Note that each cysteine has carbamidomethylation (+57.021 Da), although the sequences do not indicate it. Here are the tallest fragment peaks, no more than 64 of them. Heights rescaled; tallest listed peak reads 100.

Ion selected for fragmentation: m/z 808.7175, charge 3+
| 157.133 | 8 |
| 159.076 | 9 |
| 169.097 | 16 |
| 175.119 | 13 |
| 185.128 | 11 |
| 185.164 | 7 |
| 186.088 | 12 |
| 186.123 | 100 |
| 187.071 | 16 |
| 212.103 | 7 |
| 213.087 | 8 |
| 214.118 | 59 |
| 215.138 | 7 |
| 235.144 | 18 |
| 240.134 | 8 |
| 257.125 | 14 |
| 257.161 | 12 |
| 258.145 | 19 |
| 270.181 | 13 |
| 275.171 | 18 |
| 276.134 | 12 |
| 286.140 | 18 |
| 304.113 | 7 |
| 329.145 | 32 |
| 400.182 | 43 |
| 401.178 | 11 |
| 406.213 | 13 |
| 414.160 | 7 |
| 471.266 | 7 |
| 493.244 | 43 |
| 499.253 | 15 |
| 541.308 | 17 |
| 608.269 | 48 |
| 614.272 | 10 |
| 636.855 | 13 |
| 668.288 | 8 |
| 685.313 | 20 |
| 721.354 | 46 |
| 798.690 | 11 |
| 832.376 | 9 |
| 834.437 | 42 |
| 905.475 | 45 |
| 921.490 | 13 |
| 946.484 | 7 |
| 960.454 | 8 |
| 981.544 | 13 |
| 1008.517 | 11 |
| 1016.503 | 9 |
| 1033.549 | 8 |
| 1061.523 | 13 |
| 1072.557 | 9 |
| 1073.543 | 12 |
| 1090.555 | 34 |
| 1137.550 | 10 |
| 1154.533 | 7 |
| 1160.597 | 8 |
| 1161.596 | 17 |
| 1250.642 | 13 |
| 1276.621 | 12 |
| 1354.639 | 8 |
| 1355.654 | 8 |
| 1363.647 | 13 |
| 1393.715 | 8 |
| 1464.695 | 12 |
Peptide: NVDAVDAFQTSDAGQALLDSMQK
Est. probability: 99%
Calculated monoisotopic mass: 2423.1275 Da; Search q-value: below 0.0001; From protein: TRAP transporter solute receptor, DctP family (SPO2628, Q5LQ68); Species: Ruegeria pomeroyi
Annotation: 157.13 AL-CO internal, 159.08 DA-CO internal, 185.13 AL internal, 186.09 GQ internal, 186.12 a2, 187.07 DA internal, 214.12 b2, 257.13 AGQ internal, 257.16 y2-H2O, 258.15 y2-NH3, 275.17 y2, 276.13 FQ internal, 286.14 VDA internal, 304.11 TSD internal, 329.15 b3, 400.18 b4, 406.21 y3, 493.24 y4, 499.25 b5, 608.27 y5, 614.27 b6, 668.29 b7-NH3, 685.31 b7, 721.35 y6, 832.38 b8, 834.44 y7, 905.48 y8, 1016.50 y9-NH3, 1090.56 y10, 1161.60 y11, 1276.62 y12, 1363.65 y13, 1464.70 y14

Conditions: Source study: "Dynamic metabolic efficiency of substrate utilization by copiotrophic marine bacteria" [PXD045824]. The study covers Alteromonas macleodii and Ruegeria pomeroyi DSS-3. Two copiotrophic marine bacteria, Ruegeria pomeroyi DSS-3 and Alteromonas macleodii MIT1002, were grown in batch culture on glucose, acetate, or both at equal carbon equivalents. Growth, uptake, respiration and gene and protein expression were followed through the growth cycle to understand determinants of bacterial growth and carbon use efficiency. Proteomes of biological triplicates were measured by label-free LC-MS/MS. Sample conditions: strain: DSS-3; material: cells; medium: glucose + acetate. Enzymatic digestion was performed using trypsin. Run on Orbitrap Fusion.